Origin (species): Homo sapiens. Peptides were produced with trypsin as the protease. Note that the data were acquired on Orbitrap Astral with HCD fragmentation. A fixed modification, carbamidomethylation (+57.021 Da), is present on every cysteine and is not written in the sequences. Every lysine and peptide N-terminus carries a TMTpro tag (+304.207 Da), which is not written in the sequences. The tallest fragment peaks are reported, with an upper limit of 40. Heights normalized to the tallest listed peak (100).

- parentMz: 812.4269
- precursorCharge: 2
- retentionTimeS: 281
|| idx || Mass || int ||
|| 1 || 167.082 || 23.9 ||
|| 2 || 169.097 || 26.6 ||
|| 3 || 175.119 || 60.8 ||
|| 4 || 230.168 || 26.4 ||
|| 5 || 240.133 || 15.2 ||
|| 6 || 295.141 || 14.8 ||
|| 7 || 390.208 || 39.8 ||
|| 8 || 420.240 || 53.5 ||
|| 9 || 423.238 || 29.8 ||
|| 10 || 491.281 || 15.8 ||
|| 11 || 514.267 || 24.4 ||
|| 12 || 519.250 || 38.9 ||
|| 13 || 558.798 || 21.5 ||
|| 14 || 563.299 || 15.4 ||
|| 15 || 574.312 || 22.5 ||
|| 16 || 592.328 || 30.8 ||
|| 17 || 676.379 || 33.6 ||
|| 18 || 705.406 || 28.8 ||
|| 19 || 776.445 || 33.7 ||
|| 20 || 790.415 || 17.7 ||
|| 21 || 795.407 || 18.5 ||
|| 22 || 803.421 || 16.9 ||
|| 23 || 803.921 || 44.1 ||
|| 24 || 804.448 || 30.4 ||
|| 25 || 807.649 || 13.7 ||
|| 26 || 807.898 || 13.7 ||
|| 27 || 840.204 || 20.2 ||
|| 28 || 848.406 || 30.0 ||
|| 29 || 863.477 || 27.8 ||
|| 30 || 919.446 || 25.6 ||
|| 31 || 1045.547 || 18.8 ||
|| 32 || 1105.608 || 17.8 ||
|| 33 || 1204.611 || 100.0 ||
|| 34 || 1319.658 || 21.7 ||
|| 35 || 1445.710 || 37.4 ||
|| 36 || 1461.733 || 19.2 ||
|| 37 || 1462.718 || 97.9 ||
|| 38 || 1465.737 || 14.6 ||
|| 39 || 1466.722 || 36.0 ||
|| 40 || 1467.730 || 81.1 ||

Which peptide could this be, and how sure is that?
1. DATIASLEETNR, 99%

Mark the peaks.
1204.611 y11 | 175.119 y1 | 420.240 b1 | 803.921 parent-17^2 | 390.208 y3 | 519.250 y4 | 776.445 b5 | 592.328 b3 | 848.406 y7 | 705.406 b4 | 863.477 b6 | 919.446 y8 | 574.312 b3-18 | 1105.608 b8 | 803.421 parent-18^2 | 491.281 b2

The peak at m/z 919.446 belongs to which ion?
The ion observed at m/z 919.446 is y8. It represents the last 8 residues (ASLEETNR), charge 1+.